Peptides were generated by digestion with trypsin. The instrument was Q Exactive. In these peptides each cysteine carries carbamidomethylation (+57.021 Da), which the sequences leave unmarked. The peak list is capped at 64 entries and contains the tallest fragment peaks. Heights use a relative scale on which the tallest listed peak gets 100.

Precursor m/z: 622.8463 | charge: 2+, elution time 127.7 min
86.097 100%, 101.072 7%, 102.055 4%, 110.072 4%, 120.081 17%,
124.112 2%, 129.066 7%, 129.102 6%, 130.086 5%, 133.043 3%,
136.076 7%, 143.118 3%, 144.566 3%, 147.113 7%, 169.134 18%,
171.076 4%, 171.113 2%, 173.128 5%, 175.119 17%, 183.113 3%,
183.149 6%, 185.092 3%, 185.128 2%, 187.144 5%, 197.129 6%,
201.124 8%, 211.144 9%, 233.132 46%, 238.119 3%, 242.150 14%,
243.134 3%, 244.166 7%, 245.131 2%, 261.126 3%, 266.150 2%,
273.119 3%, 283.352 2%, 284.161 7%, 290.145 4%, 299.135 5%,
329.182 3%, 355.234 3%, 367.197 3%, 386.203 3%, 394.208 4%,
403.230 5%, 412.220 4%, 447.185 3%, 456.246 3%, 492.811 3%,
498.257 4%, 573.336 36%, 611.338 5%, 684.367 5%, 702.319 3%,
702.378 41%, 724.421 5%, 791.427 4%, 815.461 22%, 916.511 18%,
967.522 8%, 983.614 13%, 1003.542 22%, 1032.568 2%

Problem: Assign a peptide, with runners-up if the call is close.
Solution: {"GALSTIEGLLDR": "99%"}

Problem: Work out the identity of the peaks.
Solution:
86.10 immonium L/I
101.07 a2
102.06 immonium E
129.07 b2
143.12 GL-CO internal
171.11 GL internal
173.13 LS-CO internal
175.12 y1
183.11 LS-H2O internal
185.13 AL internal
201.12 LS internal
242.15 b3
243.13 IE internal
273.12 y2-NH3
290.15 y2
329.18 b4
386.20 y3-NH3
403.23 y3
412.22 b5-H2O
573.34 y5
684.37 y6-H2O
702.38 y6
815.46 y7
916.51 y8
1003.54 y9

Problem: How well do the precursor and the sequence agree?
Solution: Expected m/z 622.8459; deviation +0.7 ppm.

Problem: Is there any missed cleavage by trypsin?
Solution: No.